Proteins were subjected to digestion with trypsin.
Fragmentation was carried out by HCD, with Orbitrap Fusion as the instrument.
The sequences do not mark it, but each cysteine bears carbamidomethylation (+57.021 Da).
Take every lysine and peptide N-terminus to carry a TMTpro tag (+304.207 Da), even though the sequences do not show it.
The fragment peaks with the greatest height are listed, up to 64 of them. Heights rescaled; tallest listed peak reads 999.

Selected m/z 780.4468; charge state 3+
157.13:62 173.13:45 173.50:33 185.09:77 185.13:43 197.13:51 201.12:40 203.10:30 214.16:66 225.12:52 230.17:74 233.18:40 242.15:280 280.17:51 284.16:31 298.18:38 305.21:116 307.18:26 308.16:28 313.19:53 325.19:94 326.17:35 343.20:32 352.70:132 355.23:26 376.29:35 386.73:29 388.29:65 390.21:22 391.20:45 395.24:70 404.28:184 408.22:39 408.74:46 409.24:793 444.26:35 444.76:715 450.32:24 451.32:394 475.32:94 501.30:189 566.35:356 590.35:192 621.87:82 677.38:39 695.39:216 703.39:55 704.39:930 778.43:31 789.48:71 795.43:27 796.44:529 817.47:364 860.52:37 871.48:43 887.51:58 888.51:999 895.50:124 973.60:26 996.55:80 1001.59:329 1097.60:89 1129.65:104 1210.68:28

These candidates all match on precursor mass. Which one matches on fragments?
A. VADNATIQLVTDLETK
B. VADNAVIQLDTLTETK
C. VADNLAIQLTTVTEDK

C, VADNLAIQLTTVTEDK.

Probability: 99%
Identified fragments:
ion	m/z
b_6	888.51
b_4	704.39
y_4	796.44
y_1	451.32
b_5	817.47
y_2	566.35
b_7	1001.59
int. IQ	242.15
y_3	695.39
b_3	590.35
b_1	404.28
y_5	895.50
tag ion	305.21
b_8	1129.65
int. QLT-H2O	325.19
b_2	475.32
y_7	1097.60
y_6	996.55
int. TT-H2O	185.09
a_5	789.48
int. IQ-CO	214.16
int. LA-CO	157.13
int. AIQ	313.19
int. TV-CO	173.13
b_6-NH3	871.48
int. LA	185.13
int. TV	201.12
y_3-H2O	677.38
a_6	860.52
a_1	376.29
int. QLT	343.20
y_4-H2O	778.43
int. TT	203.10
y_8	1210.68
a_7	973.60
int. IQL	355.23